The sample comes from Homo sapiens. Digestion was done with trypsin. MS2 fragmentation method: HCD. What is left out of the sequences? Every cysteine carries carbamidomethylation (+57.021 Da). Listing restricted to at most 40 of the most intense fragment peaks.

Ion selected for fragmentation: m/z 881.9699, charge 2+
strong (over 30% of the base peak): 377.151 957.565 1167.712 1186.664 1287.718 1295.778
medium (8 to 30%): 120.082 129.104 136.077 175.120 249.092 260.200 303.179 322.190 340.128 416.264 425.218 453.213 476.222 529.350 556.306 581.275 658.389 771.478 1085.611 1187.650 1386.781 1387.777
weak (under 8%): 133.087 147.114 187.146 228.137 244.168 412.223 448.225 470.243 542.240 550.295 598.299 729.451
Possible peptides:
  M[Oxidation]TQVTTQWLEILQR (prob. 0.99)
Elemental formula: C77H127N21O24S; Theoretical neutral mass: 1761.9084 Da; Precursor error: +9.6 ppm; Matched intensity: 52%; Bonds covered: 12 of 13; Observed mass: 1761.925 Da; Residues the ladder does not order: M1-T2
Peaks accounted for:
mz,ion
175.120,y1
228.137,int(QV)
249.092,b2
303.179,y2
377.151,b3
412.223,b4-CH4SO
416.264,y3
448.225,a4
476.222,b4
529.350,y4
658.389,y5
771.478,y6
957.565,y7
1085.611,y8
1186.664,y9
1287.718,y10
1386.781,y11
1387.777,y11 13C